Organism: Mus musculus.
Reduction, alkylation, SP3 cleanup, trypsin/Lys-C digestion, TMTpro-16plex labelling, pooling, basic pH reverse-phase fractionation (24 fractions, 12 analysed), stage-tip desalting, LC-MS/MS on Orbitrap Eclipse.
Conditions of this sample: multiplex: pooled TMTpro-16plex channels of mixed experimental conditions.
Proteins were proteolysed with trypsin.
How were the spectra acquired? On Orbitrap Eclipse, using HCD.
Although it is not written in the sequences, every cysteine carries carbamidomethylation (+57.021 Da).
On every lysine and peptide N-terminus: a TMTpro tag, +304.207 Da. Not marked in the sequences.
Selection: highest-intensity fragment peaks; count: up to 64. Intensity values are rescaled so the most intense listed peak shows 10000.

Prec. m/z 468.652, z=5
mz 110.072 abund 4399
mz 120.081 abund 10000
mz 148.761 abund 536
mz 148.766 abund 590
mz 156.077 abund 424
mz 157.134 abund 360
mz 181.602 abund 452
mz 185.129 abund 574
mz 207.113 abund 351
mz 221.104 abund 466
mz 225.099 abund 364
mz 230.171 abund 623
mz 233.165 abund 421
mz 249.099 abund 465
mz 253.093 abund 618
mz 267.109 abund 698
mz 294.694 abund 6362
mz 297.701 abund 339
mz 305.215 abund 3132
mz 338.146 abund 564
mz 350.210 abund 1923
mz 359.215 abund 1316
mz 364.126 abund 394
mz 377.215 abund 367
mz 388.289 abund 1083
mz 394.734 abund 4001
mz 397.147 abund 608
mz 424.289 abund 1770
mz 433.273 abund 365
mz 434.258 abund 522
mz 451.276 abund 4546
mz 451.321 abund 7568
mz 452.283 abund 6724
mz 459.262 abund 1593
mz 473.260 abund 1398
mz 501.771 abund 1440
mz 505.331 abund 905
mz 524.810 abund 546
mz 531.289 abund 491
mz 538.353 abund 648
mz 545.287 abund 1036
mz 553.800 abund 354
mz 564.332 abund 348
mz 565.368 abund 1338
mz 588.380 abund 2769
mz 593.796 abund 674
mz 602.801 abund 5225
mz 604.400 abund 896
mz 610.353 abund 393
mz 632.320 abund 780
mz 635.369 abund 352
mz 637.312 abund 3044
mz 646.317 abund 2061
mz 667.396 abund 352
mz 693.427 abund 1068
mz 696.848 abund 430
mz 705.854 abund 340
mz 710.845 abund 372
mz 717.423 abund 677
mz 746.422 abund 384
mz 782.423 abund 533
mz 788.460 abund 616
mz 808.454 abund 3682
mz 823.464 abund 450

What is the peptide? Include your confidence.
FLQDHGSDSFLAEHK, very strong

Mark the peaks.
110.07 (imm H) | 120.08 (imm F) | 157.13 (internal LA-CO) | 185.13 (internal LA) | 225.10 (internal DH-CO) | 249.10 (internal EH-H2O) | 253.09 (internal DH) | 267.11 (internal EH) | 294.69 (y2++) | 305.22 (intact tag) | 338.15 (internal AEH) | 350.21 (y6+++) | 359.22 (y3++) | 394.73 (y4++) | 397.15 (internal DHGS) | 424.29 (a1+) | 451.28 (y5++) | 451.32 (y1+) | 452.28 (b1+) | 473.26 (b5++) | 501.77 (b6++) | 524.81 (y6++) | 545.29 (b7++) | 565.37 (b2+) | 588.38 (y2+) | 593.80 (b8-H2O++) | 602.80 (b8++) | 637.31 (b9-H2O++) | 646.32 (b9++) | 693.43 (b3+) | 710.85 (b10-H2O++) | 717.42 (y3+) | 788.46 (y4+) | 808.45 (b4+)

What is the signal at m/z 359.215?
m/z 359.215 corresponds to y3++, i.e. the last 3 residues (EHK), charge 2+.

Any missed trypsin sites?
None were missed.

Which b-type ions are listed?
b1, b2, b3, b4, b5, b6, b7, b8 and b9.

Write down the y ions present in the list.
y1, y2, y3, y4, y5 and y6.